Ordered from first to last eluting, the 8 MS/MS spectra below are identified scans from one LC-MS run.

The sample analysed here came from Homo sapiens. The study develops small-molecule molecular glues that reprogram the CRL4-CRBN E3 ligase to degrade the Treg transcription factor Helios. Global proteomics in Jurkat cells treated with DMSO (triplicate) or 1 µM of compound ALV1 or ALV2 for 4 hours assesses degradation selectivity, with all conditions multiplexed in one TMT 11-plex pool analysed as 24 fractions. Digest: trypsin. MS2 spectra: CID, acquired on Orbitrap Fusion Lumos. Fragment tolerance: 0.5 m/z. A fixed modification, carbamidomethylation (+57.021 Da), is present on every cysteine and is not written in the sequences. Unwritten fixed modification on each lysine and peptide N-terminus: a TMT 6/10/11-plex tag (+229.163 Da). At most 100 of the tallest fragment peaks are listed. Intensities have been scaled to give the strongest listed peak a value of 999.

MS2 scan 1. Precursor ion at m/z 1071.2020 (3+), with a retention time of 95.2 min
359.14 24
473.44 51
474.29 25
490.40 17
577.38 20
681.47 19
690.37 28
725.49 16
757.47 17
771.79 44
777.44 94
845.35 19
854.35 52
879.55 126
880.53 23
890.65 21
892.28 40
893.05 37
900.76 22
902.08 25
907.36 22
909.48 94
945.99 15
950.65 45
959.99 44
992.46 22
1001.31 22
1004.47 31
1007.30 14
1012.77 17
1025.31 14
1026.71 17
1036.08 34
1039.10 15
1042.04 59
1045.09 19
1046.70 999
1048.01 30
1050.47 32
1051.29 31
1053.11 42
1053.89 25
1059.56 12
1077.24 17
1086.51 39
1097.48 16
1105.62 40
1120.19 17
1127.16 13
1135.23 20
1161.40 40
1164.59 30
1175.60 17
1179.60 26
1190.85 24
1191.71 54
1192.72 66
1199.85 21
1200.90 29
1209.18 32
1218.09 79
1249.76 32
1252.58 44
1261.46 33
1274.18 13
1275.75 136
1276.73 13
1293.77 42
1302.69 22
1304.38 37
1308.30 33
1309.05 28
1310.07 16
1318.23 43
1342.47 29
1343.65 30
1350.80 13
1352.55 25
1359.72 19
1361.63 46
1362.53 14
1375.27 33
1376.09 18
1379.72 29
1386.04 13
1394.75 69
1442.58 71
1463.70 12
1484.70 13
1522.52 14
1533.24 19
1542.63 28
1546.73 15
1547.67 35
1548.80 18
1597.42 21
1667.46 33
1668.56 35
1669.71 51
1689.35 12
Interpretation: HQDDEPVNSQYFQTTSTNLSLSNK (high)
Molecular formula: C132[13C]8H217N35[15N]2O49; Precursor mass error: +0.2 ppm; Source protein: RPA-related protein RADX (RADX, Q6NSI4); Protein's organism: Homo sapiens
Annotated peaks: y5+ (777.44), y6+ (890.65), y8+ (1105.62), y9+ (1192.72), y10+ (1293.77), y11+ (1394.75), y19++ (1179.60), b5+ (854.35), b7+ (1050.47), b8+ (1164.59), b10+ (1379.72), b11+ (1542.63), b11++ (771.79), b13++ (909.48), b14++ (959.99), b19++ (1218.09), b21++ (1318.23), y10-H2O+ (1275.75), y10-H2O+ iso1 (1276.73)

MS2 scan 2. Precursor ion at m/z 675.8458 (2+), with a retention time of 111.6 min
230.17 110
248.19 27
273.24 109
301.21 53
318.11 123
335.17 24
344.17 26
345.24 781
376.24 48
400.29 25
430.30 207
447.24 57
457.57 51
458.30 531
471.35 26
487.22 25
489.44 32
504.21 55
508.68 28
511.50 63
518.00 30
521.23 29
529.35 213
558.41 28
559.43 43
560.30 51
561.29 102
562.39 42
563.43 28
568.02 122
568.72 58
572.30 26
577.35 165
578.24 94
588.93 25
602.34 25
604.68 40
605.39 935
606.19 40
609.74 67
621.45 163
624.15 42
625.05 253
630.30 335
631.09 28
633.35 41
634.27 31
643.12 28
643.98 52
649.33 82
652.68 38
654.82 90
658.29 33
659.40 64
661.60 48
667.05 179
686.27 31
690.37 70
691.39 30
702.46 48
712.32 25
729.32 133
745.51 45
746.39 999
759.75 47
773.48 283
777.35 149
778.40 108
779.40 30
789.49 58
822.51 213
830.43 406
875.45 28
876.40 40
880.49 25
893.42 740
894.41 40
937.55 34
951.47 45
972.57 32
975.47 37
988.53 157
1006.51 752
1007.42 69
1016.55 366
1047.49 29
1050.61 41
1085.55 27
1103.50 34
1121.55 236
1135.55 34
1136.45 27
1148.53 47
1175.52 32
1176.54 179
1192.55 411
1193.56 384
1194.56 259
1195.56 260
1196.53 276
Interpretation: DIFPAGWCR (high)
Molecular formula: C59[13C]4H92N15[15N]O15S; Precursor mass error: +1.3 ppm; Source protein: Sex comb on midleg-like protein 2 (SCML2, Q9UQR0); Protein's organism: Homo sapiens
Annotated peaks: y2+ (335.17), y3+ (521.23), y4+ (578.24), y5+ (649.33), y6+ (746.39), y7+ (893.42), y8+ (1006.51), b1+ (345.24), b2+ (458.30), b3+ (605.39), b4+ (702.46), b5+ (773.48), b6+ (830.43), b7+ (1016.55), b8+ (1176.54), y2-NH3+ (318.11), y3-NH3+ (504.21), y4-H2O+ (560.30), y4-NH3+ (561.29), y6-NH3+ (729.32), y7-H2O+ (875.45), y7-NH3+ (876.40), a2+ (430.30), a3+ (577.35), a7+ or y8-H2O+ (988.53), prec-H2O++ (667.05), y4-NH3+ iso1 (562.39), b3+ iso1 (606.19), y7+ iso1 (894.41), y8+ iso1 (1007.42)

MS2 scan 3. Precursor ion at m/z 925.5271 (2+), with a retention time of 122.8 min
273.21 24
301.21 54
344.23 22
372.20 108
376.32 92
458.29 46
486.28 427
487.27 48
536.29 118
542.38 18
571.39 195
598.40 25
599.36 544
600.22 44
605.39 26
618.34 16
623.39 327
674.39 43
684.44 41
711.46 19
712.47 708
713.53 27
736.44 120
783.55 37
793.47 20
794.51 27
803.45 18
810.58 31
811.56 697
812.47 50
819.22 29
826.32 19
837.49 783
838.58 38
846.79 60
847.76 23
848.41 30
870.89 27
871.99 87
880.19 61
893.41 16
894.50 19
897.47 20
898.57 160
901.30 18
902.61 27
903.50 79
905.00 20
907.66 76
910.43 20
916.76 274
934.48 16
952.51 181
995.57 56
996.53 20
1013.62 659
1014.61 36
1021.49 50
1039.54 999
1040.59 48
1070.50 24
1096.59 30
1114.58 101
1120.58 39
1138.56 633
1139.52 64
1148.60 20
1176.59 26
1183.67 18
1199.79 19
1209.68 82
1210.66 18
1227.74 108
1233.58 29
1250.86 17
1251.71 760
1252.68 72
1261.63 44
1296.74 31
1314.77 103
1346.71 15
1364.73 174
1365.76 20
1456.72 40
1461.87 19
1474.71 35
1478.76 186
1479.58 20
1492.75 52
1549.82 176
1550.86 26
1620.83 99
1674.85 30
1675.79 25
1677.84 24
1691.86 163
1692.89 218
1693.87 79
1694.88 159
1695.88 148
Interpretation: AANILVSDTLSCK (high)
Molecular formula: C74[13C]8H142N18[15N]2O25S; Precursor mass error: +0.6 ppm; Source protein: Tyrosine-protein kinase Lck (LCK, P06239); Protein's organism: Homo sapiens
Annotated peaks: y1+ (376.32), y2+ (536.29), y3+ (623.39), y4+ (736.44), y5+ (837.49), y6+ (952.51), y7+ (1039.54), y8+ (1138.56), y9+ (1251.71), y10+ (1364.73), y11+ (1478.76), y12+ (1549.82), b1+ (301.21), b2+ (372.20), b3+ (486.28), b4+ (599.36), b5+ (712.47), b6+ (811.56), b7+ (898.57), b8+ (1013.62), b9+ (1114.58), b10+ (1227.74), b11+ (1314.77), b12+ (1474.71), y3-H2O+ (605.39), y6-H2O+ (934.48), y7-H2O+ (1021.49), y8-H2O+ (1120.58), b6-NH3+ (794.51), b8-H2O+ (995.57), b9-H2O+ (1096.59), b10-H2O+ (1209.68), b11-H2O+ (1296.74), b12-H2O+ (1456.72), a1+ (273.21), a2+ (344.23), a3+ (458.29), a4+ (571.39), a5+ (684.44), a6+ (783.55), prec-H2O++ (916.76), b3+ iso1 (487.27), b4+ iso1 (600.22), b5+ iso1 (713.53), b6+ iso1 (812.47), y5+ iso1 (838.58), b8+ iso1 (1014.61), y7+ iso1 (1040.59), y8+ iso1 (1139.52), y9+ iso1 (1252.68), y10+ iso1 (1365.76), y11+ iso1 (1479.58), y12+ iso1 (1550.86)

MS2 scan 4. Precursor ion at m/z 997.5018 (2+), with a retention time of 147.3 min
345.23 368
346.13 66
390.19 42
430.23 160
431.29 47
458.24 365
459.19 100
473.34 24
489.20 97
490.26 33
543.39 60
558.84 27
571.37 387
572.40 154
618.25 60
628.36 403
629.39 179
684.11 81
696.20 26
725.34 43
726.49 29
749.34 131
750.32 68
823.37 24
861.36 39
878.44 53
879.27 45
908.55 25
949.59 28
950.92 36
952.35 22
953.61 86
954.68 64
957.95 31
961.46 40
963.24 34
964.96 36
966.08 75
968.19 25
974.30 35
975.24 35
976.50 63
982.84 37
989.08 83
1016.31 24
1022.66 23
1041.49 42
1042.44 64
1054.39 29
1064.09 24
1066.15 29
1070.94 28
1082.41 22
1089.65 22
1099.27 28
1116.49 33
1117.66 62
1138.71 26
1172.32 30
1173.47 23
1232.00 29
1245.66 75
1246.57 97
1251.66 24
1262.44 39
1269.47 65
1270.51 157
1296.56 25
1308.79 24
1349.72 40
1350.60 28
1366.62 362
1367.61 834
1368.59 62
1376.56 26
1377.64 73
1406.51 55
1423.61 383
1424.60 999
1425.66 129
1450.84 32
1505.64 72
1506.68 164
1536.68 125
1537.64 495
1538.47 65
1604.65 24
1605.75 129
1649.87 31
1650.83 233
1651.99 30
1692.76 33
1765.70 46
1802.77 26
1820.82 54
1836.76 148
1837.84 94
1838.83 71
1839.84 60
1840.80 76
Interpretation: DILGPPMYEMEVSQR (high)
Molecular formula: C84[13C]4H141N20[15N]O27S2; Precursor mass error: +1.9 ppm; Source protein: Lon protease homolog 2, peroxisomal (LONP2, Q86WA8); Protein's organism: Homo sapiens
Annotated peaks: y3+ (390.19), y4+ (489.20), y5+ (618.25), y6+ (749.34), y7+ (878.44), y8+ (1041.49), y10+ (1269.47), y11+ (1366.62), y11++ (684.11), y12+ (1423.61), y13+ (1536.68), y14+ (1649.87), b1+ (345.23), b2+ (458.24), b3+ (571.37), b4+ (628.36), b5+ (725.34), b7+ (953.61), b8+ (1116.49), b9+ (1245.66), b10+ (1376.56), b11+ (1505.64), y7-NH3+ (861.36), y12-NH3+ (1406.51), b14-NH3+ (1802.77), a2+ (430.23), a3+ (543.39), b2+ iso1 (459.19), y4+ iso1 (490.26), b3+ iso1 (572.40), b4+ iso1 (629.39), y6+ iso1 (750.32), b7+ iso1 (954.68)

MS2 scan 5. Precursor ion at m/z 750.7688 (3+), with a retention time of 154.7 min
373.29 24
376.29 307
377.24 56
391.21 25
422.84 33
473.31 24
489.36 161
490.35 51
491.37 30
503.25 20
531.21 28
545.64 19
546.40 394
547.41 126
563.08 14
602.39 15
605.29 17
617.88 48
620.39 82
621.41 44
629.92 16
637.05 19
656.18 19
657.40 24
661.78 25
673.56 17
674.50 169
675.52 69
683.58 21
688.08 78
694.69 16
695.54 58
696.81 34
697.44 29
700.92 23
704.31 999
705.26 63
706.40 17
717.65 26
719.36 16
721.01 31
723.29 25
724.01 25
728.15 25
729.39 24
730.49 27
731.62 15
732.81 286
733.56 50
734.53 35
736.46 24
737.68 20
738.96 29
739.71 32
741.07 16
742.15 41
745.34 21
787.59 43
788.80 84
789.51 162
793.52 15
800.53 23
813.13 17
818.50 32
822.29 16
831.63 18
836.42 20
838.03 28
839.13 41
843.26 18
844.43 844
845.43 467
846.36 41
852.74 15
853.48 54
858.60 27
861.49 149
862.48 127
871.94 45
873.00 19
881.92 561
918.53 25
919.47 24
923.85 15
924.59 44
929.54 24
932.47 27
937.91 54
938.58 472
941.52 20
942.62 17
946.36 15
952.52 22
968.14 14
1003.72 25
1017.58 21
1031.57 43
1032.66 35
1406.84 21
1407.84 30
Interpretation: SADNQVPPPVSAALQGIK (high)
Molecular formula: C94[13C]8H170N24[15N]2O30; Precursor mass error: +2.7 ppm; Source protein: HEAT repeat-containing protein 5B (HEATR5B, Q9P2D3); Protein's organism: Homo sapiens
Annotated peaks: y1+ (376.29), y2+ (489.36), y3+ (546.40), y4+ (674.50), y5+ (787.59), y6+ (858.60), y12+ (1406.84), y12++ (704.31), b3+ (503.25), b5+ (745.34), b6+ (844.43), b10++ (617.88), b13++ (732.81), b14++ (788.80), b16++ (881.92), y4-NH3+ (657.40), y1+ iso1 (377.24), y2+ iso1 (490.35), y3+ iso1 (547.41), y4+ iso1 (675.52), b6+ iso1 (845.43)

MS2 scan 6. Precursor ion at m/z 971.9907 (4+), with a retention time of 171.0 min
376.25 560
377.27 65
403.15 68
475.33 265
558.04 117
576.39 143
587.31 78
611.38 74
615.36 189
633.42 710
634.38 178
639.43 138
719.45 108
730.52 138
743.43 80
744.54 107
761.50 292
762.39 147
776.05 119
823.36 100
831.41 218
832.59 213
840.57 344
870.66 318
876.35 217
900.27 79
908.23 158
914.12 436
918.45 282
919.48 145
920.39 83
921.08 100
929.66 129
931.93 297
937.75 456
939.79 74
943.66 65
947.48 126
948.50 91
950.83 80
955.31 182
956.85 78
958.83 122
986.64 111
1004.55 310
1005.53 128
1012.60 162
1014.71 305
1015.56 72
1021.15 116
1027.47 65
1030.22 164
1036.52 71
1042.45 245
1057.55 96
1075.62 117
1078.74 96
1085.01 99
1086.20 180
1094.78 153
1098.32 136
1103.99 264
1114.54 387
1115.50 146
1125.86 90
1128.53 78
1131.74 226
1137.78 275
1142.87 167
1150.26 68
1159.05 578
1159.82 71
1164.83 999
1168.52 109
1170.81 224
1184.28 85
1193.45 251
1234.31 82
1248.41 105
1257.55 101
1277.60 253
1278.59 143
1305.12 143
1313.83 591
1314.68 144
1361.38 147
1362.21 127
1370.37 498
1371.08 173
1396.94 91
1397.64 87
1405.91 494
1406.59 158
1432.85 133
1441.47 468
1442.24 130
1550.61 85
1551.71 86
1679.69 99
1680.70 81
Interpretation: QTQDESPVYCLEFNSQQTQLLAAGDAQGTVK (high)
Molecular formula: C161[13C]8H268N42[15N]2O58S; Precursor mass error: +0.8 ppm; Source protein: Cytoplasmic dynein 2 intermediate chain 2 (DYNC2I2, Q96EX3); Protein's organism: Homo sapiens
Annotated peaks: y1+ (376.25), y2+ (475.33), y3+ (576.39), y4+ (633.42), y5+ (761.50), y7+ (947.48), y8+ (1004.55), y9+ (1075.62), y16++ (929.66), y18++ (1030.22), b3+ (587.31), b5+ (831.41), b6+ (918.45), b8+ (1114.54), b9+ (1277.60), b12+ (1679.69), b12++ (840.57), b15++ (1014.71), b16++ (1078.74), b19++ (1257.55), b20++ (1313.83), b21++ (1370.37), b22++ (1405.91), b23++ (1441.47), y4-H2O+ (615.36), y5-H2O+ (743.43), y9-H2O+ (1057.55), y10-H2O+ (1128.53), y20-H2O++ (1159.05), b6-H2O+ (900.27), b21-H2O++ (1361.38), y1+ iso1 (377.27), y4+ iso1 (634.38), y5+ iso1 (762.39), b6+ iso1 (919.48), y7+ iso1 (948.50), y8+ iso1 (1005.53), b8+ iso1 (1115.50), b9+ iso1 (1278.59), b12+ iso1 (1680.70)

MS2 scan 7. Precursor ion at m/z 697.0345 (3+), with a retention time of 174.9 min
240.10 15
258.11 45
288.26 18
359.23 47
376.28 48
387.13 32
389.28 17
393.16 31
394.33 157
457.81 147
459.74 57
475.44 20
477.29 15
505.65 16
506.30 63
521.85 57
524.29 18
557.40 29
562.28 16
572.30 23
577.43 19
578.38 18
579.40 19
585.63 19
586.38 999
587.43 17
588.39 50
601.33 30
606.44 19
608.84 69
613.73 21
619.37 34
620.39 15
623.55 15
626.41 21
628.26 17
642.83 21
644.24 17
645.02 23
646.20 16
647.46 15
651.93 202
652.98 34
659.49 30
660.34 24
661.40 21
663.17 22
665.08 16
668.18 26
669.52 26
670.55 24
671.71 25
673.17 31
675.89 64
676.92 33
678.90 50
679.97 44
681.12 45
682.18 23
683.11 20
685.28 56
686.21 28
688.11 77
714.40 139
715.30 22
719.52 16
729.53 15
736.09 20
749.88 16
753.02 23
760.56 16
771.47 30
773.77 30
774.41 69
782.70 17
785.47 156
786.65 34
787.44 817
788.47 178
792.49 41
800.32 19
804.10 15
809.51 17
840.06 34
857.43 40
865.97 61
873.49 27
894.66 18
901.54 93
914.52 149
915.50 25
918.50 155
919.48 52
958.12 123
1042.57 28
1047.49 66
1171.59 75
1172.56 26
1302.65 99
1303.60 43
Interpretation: EIEIAEQEMPALM[Oxidation]ALR (high)
Molecular formula: C87[13C]4H154N21[15N]O29S2; Precursor mass error: +0.9 ppm; Source protein: Adenosylhomocysteinase 3 (AHCYL2, Q96HN2); Protein's organism: Homo sapiens
Annotated peaks: y4+ (506.30), y5+ (619.37), y7+ (787.44), y7++ (394.33), y8+ (918.50), y8++ (459.74), y9+ (1047.49), y10++ (588.39), b4+ (714.40), b5+ (785.47), b6+ (914.52), b6++ (457.81), b7+ (1042.57), b8+ (1171.59), b8++ (586.38), b9+ (1302.65), b9++ (651.93), b12++ (792.49), b14++ (901.54), b15++ (958.12), y5+ iso1 (620.39), b4+ iso1 (715.30), b5+ iso1 (786.65), y7+ iso1 (788.47), b6+ iso1 (915.50), y8+ iso1 (919.48), b8+ iso1 (1172.56), b9+ iso1 (1303.60)

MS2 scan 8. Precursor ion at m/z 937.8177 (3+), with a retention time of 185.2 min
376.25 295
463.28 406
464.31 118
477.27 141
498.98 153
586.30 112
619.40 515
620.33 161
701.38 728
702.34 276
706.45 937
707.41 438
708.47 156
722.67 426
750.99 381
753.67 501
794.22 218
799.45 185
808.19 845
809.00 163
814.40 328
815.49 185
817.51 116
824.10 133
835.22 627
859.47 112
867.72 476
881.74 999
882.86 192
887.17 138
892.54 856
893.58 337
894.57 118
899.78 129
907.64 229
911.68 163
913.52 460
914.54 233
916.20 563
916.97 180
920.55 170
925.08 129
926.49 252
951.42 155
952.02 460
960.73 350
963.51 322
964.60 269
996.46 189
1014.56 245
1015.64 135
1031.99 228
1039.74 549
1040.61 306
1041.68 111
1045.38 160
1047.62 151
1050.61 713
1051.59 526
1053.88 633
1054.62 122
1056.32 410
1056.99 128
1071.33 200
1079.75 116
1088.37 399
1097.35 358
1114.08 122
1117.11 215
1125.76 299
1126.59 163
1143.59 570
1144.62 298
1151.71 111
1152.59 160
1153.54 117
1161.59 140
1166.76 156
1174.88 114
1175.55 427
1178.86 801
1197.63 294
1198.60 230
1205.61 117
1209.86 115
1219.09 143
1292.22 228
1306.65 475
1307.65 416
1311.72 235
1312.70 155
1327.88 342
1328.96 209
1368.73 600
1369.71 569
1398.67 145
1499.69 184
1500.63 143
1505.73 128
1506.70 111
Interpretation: NLEDLVTEYHGNFSAWSGVSK (high)
Molecular formula: C121[13C]8H193N29[15N]2O39; Precursor mass error: +1.1 ppm; Source protein: Cytokine receptor common subunit gamma (IL2RG, P31785); Protein's organism: Homo sapiens
Annotated peaks: y1+ (376.25), y2+ (463.28), y4+ (619.40), y5+ (706.45), y6+ (892.54), y7+ (963.51), y8+ (1050.61), y9+ (1197.63), y10+ (1311.72), y11+ (1368.73), y12+ (1505.73), y12++ (753.67), y13++ (835.22), y14++ (899.78), y17++ (1056.32), b3+ (586.30), b4+ (701.38), b5+ (814.40), b6+ (913.52), b7+ (1014.56), b8+ (1143.59), b9+ (1306.65), b10++ (722.67), b11++ (750.99), b12++ (808.19), b13++ (881.74), b14++ (925.08), b15++ (960.73), b16++ (1053.88), b17++ (1097.35), b18++ (1125.76), b19++ (1175.55), y2+ iso1 (464.31), y4+ iso1 (620.33), b4+ iso1 (702.34), y5+ iso1 (707.41), b5+ iso1 (815.49), y6+ iso1 (893.58), b6+ iso1 (914.54), b7+ iso1 (1015.64), y8+ iso1 (1051.59), b8+ iso1 (1144.62), y9+ iso1 (1198.60), b9+ iso1 (1307.65), y10+ iso1 (1312.70), y11+ iso1 (1369.71), y12+ iso1 (1506.70)